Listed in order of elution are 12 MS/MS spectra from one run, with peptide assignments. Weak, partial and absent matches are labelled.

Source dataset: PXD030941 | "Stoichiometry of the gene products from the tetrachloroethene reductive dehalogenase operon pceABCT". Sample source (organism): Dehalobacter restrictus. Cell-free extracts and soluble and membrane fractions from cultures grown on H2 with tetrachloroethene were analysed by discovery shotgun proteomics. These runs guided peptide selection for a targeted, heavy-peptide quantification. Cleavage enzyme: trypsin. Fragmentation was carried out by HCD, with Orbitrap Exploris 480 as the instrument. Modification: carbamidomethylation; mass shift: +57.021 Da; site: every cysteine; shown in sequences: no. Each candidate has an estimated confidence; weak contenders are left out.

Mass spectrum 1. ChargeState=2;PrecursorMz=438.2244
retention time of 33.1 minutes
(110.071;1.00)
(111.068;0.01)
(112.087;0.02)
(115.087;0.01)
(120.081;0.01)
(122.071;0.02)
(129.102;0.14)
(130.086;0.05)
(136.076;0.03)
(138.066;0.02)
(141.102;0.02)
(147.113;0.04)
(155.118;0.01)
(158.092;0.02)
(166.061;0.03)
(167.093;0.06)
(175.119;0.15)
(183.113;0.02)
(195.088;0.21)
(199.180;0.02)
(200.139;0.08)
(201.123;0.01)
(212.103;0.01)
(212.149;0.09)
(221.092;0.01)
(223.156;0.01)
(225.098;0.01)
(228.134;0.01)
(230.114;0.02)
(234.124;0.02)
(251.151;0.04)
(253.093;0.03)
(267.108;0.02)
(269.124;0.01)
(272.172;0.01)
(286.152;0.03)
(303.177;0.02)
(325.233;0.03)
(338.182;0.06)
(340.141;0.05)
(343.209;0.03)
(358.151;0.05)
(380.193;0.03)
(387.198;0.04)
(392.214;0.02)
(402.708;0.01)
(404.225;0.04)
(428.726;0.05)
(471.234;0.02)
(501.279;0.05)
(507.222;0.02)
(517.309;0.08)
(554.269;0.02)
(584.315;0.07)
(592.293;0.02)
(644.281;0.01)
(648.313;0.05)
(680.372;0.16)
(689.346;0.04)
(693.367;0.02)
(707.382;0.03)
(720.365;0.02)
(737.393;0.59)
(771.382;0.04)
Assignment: NIM(+15.99)QTPR - 90%
Assigned peaks: 112.087 imm. R-NH3, 158.092 y1-NH3, 175.119 y1, 200.139 a2, 228.134 b2, 272.172 y2, 501.279 y4, 584.315 y5-CH4SO, 648.313 y5
Probably co-isolated: LHELKPAEGSTK, charge 3, m/z 437.24; its peaks: 147.113 y1, 251.151 b2, 380.193 b3, 392.214 y4, 592.293 y6, 689.346 y7

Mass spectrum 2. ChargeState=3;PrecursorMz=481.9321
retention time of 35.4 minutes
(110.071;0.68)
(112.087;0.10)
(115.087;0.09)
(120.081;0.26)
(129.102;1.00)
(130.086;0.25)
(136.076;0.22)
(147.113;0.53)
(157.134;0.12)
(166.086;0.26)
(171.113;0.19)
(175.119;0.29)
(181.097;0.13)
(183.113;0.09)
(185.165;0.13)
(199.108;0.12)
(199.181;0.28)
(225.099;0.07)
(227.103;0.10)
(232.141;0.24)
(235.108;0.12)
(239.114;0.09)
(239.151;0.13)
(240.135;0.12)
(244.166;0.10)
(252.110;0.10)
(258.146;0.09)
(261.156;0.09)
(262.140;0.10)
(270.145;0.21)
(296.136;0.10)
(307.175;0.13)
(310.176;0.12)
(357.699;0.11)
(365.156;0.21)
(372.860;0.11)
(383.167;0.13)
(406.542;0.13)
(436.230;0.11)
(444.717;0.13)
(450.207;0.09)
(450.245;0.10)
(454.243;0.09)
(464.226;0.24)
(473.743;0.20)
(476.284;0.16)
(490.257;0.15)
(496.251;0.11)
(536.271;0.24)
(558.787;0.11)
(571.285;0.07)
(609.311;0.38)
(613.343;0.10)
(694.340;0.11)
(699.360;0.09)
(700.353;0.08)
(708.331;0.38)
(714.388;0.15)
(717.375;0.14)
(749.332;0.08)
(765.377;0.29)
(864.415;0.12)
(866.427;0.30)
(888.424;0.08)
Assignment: LITHEHIRPDGR - 90%
Assigned peaks: 110.071 imm. H, 112.087 imm. R-NH3, 175.119 y1, 199.181 a2, 232.141 y2, 372.860 y9(3+), 406.542 y10(3+), 490.257 y8(2+), 558.787 y9(2+), 609.311 y10(2+)

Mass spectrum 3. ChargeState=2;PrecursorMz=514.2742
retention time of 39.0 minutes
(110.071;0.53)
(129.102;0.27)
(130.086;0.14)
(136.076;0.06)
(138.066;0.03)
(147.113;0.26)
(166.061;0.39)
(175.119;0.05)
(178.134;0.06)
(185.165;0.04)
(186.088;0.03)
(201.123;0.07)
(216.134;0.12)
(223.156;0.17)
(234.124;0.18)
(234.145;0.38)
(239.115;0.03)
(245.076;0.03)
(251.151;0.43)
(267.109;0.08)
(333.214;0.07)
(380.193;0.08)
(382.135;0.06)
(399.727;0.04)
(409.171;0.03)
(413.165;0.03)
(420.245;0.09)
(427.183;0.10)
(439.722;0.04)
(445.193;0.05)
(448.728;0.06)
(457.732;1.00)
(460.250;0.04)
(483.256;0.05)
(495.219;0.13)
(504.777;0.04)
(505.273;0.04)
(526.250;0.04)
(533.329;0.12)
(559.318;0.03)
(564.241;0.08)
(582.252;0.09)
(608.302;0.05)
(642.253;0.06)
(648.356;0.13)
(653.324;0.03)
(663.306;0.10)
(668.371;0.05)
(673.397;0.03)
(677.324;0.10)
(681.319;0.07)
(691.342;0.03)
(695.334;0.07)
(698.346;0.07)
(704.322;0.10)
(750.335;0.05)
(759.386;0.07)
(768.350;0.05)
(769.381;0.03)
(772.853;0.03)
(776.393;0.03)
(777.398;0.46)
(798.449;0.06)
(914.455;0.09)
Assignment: IHEDLSVSK - 99%
Assigned peaks: 110.071 imm. H, 129.102 y1-H2O, 130.086 y1-NH3, 147.113 y1, 201.123 internal LS, 216.134 y2-H2O, 223.156 a2, 234.145 y2, 239.115 internal HE-CO, 245.076 internal ED, 251.151 b2, 267.109 internal HE, 333.214 y3, 380.193 b3, 382.135 internal HED, 420.245 y4, 445.193 internal EDLS, 448.728 y8-H2O(2+), 457.732 y8(2+), 495.219 b4, 505.273 parent-H2O(2+), 533.329 y5, 608.302 b5, 648.356 y6, 677.324 b6-H2O, 695.334 b6, 759.386 y7-H2O, 776.393 b7-H2O, 777.398 y7, 914.455 y8

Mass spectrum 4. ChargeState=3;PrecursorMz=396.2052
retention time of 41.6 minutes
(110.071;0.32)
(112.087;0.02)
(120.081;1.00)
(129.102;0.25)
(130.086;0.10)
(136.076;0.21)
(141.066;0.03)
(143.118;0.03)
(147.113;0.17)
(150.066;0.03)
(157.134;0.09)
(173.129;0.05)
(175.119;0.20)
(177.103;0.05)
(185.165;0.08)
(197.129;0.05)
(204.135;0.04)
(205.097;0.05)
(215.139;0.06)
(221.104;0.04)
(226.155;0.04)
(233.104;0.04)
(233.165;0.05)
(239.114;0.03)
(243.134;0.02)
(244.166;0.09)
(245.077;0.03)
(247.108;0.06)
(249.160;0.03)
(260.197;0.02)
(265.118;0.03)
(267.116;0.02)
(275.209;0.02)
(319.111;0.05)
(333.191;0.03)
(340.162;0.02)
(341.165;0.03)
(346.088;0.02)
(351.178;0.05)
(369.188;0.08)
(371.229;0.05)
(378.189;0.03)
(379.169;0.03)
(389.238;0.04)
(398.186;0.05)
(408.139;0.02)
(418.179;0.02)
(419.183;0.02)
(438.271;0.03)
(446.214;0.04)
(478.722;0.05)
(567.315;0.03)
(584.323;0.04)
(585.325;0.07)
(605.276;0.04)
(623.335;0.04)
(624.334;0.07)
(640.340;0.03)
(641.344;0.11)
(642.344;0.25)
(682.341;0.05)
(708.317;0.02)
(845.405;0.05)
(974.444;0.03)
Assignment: VIEYDEYKK - 99%
Assigned peaks: 129.102 y1-H2O, 130.086 y1-NH3, 136.076 imm. Y, 147.113 y1, 185.165 a2, 275.209 y2, 438.271 y3, 478.722 y7-H2O(2+), 567.315 y4, 682.341 y5, 845.405 y6, 974.444 y7

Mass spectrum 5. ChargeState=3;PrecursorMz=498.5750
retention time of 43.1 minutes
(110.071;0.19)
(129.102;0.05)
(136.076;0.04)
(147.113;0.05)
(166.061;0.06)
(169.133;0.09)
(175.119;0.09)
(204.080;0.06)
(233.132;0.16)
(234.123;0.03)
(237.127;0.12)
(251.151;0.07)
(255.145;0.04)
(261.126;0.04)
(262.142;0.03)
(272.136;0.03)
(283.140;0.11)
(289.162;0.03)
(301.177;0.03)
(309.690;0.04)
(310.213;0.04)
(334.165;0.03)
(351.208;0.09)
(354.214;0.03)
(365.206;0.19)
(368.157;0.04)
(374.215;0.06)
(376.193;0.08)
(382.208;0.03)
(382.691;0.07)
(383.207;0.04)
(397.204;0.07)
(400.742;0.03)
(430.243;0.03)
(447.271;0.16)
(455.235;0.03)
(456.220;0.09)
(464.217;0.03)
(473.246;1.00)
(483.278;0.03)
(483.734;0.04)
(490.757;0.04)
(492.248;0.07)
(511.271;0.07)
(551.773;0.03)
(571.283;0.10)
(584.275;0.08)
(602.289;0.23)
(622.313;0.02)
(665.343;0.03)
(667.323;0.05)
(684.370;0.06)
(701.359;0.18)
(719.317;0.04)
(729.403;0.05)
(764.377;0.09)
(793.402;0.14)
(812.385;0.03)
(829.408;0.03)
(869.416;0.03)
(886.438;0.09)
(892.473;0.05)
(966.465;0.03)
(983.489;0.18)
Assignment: VRDAEIM(+15.99)QAAMDK - 85%; alternatively none of these - 15%
Assigned peaks: 129.102 y1-H2O, 147.113 y1, 262.142 y2, 464.217 y4, 571.283 b5, 684.370 b6
Probably co-isolated: M(+15.99)IIHPGQVEPSNR, charge 3, m/z 498.59; its peaks: 175.119 y1, 261.126 b2, 289.162 y2, 376.193 y3, 473.246 y4, 511.271 b4, 602.289 y5, 665.343 b6, 701.359 y6, 793.402 b7, 886.438 y8, 892.473 b8, 983.489 y9

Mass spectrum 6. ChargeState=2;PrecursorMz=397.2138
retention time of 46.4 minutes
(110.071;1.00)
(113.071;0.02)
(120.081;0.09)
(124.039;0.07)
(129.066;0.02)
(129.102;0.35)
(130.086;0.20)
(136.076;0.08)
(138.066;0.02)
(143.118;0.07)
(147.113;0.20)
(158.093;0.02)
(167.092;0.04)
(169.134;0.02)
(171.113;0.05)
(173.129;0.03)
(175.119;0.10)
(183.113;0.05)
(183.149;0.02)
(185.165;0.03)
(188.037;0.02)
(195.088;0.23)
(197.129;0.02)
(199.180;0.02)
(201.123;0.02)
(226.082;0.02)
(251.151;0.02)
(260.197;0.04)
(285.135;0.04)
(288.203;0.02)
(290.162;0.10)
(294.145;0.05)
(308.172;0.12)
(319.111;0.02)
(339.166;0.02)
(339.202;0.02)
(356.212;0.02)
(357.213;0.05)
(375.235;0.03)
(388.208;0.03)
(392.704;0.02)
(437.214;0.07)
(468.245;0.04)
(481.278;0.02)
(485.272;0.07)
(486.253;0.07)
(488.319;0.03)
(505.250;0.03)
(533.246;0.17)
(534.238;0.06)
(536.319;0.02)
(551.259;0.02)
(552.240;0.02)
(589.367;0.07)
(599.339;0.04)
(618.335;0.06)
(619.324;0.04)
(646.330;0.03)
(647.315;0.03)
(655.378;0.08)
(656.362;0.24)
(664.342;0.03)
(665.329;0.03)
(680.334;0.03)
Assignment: GM(+15.99)TLSLR - 90%
Assigned peaks: 158.093 y1-NH3, 175.119 y1, 288.203 y2, 375.235 y3, 388.208 parent-H2O(2+), 488.319 y4, 589.367 y5

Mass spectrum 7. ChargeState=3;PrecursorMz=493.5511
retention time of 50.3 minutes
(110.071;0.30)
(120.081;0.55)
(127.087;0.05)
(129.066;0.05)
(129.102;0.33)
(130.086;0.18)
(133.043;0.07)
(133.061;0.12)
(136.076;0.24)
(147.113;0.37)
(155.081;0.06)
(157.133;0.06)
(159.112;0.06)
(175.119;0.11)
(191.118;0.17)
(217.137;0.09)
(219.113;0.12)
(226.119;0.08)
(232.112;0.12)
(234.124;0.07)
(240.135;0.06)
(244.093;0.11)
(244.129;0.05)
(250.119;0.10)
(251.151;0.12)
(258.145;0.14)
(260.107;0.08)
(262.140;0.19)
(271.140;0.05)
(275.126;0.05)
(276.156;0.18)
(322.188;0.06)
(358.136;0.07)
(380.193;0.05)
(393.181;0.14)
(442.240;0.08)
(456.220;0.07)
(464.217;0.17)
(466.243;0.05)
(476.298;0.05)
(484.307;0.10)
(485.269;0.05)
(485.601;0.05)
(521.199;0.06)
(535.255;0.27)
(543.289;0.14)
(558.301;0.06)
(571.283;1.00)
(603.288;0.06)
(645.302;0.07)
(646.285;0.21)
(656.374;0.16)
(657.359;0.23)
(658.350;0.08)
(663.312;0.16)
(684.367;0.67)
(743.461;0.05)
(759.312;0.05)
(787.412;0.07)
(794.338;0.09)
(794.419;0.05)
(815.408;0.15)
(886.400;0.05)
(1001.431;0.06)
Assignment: FACVDGPEFDGHK - 99%
Assigned peaks: 110.071 imm. H, 120.081 imm. F, 129.102 y1-H2O, 130.086 y1-NH3, 133.043 imm. C(cam), 147.113 y1, 191.118 a2, 219.113 b2, 456.220 y4, 603.288 y5, 886.400 y8, 1001.431 y9
Probably co-isolated: VRDAEIMQAAMDK, charge 3, m/z 493.24; its peaks: 262.140 y2, 393.181 y3, 442.240 b4, 464.217 y4, 535.255 y5, 571.283 b5, 663.312 y6, 684.367 b6, 815.408 b7

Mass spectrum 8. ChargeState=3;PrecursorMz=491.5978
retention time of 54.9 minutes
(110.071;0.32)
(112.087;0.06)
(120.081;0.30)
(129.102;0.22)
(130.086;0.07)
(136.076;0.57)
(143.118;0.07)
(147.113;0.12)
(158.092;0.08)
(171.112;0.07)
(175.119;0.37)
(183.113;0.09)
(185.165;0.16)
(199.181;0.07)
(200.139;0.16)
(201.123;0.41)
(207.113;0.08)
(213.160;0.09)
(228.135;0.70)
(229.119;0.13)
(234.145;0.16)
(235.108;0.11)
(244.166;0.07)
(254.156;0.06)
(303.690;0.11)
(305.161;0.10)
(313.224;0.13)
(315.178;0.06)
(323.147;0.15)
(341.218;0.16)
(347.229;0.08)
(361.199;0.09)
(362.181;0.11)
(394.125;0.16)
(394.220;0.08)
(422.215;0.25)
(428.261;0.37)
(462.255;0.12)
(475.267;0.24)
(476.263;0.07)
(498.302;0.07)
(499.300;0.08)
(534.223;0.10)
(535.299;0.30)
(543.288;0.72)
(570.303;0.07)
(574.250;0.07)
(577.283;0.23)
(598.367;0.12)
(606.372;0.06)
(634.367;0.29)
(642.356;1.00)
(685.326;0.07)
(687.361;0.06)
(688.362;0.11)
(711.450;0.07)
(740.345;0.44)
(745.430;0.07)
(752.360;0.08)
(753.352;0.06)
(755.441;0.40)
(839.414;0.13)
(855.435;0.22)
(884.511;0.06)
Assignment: GQHVLVVYDDLSK - 99%
Assigned peaks: 110.071 imm. H, 129.102 y1-H2O, 130.086 y1-NH3, 136.076 imm. Y, 147.113 y1, 158.092 a2, 234.145 y2, 323.147 b3, 347.229 y3, 394.125 internal YDD, 394.220 a4, 422.215 b4, 462.255 y4, 535.299 b5, 577.283 y5, 606.372 a6, 634.367 b6, 740.345 y6, 839.414 y7

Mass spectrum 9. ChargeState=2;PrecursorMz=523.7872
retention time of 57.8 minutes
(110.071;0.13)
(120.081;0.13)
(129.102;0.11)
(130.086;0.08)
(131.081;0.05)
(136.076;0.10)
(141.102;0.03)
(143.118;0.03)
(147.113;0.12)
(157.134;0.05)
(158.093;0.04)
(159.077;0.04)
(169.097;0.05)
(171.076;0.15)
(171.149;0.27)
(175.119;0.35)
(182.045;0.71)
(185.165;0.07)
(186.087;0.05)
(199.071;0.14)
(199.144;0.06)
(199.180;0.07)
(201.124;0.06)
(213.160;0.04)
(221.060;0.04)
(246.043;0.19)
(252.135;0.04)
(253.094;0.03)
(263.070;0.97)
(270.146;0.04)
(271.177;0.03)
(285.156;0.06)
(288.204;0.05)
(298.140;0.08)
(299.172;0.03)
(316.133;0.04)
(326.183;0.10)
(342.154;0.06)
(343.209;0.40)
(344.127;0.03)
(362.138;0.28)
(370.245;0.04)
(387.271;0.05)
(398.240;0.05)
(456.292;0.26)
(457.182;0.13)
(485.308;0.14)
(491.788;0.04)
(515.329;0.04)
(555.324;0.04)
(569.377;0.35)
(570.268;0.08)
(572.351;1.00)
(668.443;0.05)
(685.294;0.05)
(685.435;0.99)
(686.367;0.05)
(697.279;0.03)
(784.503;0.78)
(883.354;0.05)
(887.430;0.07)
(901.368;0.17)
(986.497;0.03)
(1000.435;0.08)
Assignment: DM(+15.99)VIGQVLR - 99%
Assigned peaks: 158.093 y1-NH3, 175.119 y1, 185.165 internal VI-CO, 186.087 internal GQ, 199.071 b2-CH4SO, 213.160 internal VI, 263.070 b2, 271.177 y2-NH3, 285.156 internal GQV, 288.204 y2, 298.140 b3-CH4SO, 299.172 internal IGQ, 344.127 b3-H2O, 362.138 b3, 370.245 y3-NH3, 387.271 y3, 398.240 internal VIGQ, 491.788 parent-CH4SO(2+), 515.329 y4, 555.324 y5-NH3, 572.351 y5, 685.435 y6, 784.503 y7
Probably co-isolated: FGHDIDTDVIIPAR, charge 3, m/z 523.61; its peaks: 342.154 b3, 343.209 y3, 456.292 y4, 457.182 b4, 569.377 y5, 570.268 b5, 668.443 y6, 685.294 b6, 901.368 b8, 1000.435 b9

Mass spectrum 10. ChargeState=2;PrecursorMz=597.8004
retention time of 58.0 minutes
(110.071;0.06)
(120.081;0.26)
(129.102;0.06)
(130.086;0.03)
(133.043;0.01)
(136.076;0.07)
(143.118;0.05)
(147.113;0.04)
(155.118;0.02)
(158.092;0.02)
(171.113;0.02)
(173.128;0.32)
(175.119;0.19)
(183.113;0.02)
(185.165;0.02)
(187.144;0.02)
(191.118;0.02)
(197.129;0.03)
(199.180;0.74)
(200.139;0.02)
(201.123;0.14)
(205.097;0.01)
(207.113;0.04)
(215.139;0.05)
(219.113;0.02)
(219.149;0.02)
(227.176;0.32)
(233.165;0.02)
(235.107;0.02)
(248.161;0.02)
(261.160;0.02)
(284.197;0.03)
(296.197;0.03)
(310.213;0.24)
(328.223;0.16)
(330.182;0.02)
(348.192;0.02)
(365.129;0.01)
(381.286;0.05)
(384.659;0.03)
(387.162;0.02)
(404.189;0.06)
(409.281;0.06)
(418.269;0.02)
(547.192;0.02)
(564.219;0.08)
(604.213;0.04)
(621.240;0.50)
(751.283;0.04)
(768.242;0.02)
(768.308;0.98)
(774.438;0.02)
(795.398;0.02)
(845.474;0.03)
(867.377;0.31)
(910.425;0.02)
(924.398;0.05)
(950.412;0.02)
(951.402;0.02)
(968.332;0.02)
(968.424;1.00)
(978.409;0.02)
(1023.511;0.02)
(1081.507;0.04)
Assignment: LITVFGCGGDR - 99%
Assigned peaks: 120.081 imm. F, 133.043 imm. C(cam), 158.092 y1-NH3, 173.128 internal TV-CO, 175.119 y1, 183.113 internal TV-H2O, 187.144 internal IT-CO, 197.129 internal IT-H2O, 199.180 a2, 201.123 internal TV, 205.097 internal FG, 215.139 internal IT, 227.176 b2, 310.213 b3-H2O, 328.223 b3, 330.182 internal TVF-H2O, 348.192 internal TVF, 365.129 internal FGC, 384.659 y7(2+), 387.162 y4-NH3, 404.189 y4, 409.281 b4-H2O, 547.192 y5-NH3, 564.219 y5, 604.213 y6-NH3, 621.240 y6, 751.283 y7-NH3, 768.308 y7, 867.377 y8, 950.412 y9-H2O, 951.402 y9-NH3, 968.424 y9, 1081.507 y10

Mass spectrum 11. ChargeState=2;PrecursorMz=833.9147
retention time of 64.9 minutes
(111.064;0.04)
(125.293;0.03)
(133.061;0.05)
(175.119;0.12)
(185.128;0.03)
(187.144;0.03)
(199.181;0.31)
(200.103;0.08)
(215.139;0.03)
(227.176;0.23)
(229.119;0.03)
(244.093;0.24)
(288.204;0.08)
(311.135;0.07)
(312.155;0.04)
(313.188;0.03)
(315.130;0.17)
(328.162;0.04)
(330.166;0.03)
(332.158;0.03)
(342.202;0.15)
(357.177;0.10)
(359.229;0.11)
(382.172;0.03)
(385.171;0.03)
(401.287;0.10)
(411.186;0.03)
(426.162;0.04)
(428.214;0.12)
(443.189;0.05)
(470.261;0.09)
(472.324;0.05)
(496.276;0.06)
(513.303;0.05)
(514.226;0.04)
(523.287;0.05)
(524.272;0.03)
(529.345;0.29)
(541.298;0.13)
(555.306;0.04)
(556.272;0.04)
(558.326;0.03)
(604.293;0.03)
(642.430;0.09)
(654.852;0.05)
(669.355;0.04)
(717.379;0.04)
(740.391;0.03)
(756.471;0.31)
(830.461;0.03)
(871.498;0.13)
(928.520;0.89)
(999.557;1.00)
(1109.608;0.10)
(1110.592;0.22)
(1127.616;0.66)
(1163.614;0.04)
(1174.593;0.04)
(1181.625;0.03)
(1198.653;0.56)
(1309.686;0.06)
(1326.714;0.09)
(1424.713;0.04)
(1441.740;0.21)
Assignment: ITDYSEQLLNDLDK - 90%
Assigned peaks: 187.144 a2, 215.139 b2, 312.155 b3-H2O, 330.166 b3, 604.293 y5, 717.379 y6, 830.461 y7, 1174.593 y10
Probably co-isolated: LLDQAQAGDNIGALLR, charge 2, m/z 834.46; its peaks: 175.119 y1, 227.176 b2, 288.204 y2, 342.202 b3, 401.287 y3, 470.261 b4, 472.324 y4, 529.345 y5, 541.298 b5, 642.430 y6, 669.355 b6, 740.391 b7, 756.471 y7, 871.498 y8, 928.520 y9, 999.557 y10, 1127.616 y11, 1198.653 y12, 1326.714 y13, 1441.740 y14

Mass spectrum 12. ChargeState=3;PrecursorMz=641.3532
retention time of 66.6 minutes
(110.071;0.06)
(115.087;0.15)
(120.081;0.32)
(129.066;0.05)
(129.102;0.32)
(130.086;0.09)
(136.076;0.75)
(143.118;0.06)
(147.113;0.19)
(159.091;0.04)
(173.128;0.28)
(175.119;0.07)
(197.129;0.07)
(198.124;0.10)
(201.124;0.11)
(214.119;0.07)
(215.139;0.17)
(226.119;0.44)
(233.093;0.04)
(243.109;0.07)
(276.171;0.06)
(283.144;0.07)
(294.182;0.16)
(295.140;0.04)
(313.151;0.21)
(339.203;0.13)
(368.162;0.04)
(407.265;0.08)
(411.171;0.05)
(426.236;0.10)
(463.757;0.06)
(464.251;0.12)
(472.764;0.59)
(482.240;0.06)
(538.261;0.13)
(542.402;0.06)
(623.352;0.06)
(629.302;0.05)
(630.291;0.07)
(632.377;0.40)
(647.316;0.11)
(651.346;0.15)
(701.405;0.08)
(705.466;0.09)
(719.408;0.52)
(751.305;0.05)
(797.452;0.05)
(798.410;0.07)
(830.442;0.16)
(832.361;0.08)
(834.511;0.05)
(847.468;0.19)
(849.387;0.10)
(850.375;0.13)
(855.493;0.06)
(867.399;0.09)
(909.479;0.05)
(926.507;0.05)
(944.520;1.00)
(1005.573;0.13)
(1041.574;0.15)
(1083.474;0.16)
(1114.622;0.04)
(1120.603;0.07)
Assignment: EISLYFKPAEILHYAK - 60%; alternatively none of these - 40%
Assigned peaks: 110.071 imm. H, 120.081 imm. F, 129.102 y1-H2O, 130.086 y1-NH3, 136.076 imm. Y, 147.113 y1, 201.124 y2-NH3, 215.139 a2, 426.236 internal KPAE, 463.757 y8-H2O(2+), 464.251 y8-NH3(2+), 472.764 y8(2+), 926.507 y8-H2O, 944.520 y8, 1041.574 y9